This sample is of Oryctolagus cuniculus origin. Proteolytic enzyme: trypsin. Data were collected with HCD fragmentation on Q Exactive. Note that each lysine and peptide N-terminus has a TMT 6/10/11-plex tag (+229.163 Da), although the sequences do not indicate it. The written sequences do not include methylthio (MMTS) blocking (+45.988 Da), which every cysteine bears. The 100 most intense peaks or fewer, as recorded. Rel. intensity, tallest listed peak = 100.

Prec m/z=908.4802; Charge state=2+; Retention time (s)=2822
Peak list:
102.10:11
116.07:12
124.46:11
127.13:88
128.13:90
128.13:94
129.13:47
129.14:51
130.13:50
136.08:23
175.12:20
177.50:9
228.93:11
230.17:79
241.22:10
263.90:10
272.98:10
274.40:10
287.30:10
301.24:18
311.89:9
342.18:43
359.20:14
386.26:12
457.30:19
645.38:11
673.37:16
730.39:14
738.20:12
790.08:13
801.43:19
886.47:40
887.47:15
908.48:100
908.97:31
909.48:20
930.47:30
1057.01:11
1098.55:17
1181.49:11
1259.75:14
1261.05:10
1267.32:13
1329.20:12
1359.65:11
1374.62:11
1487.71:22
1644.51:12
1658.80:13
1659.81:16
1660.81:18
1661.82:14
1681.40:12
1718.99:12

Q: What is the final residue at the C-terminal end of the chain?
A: Arginine, written R.

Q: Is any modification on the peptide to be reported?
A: Nope.

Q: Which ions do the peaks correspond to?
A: {"175.12": "y1 +R", "359.20": "y3 +PS", "886.47": "y8", "1359.65": "y13", "1487.71": "y15 +GA", "386.26": "b2 +VG", "457.30": "b3 +A", "673.37": "b5 +SE", "730.39": "b6 +G", "801.43": "b7 +A", "930.47": "b8 +E", "1098.55": "b10 +PA", "342.18": "y3-NH3", "301.24": "a1", "645.38": "a5", "136.08": "imm Y", "230.17": "whole tag", "127.13": "reporter", "128.13": "reporter", "128.13": "reporter", "129.13": "reporter", "129.14": "reporter", "130.13": "reporter", "887.47": "y8 isotope"}

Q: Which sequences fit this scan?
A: VGASEGAEPAYPVPSR
Est. probability: 0.99

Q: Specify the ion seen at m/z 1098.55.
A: m/z 1098.55 is labelled b10, which refers to the first 10 residues (VGASEGAEPA), charge 1+.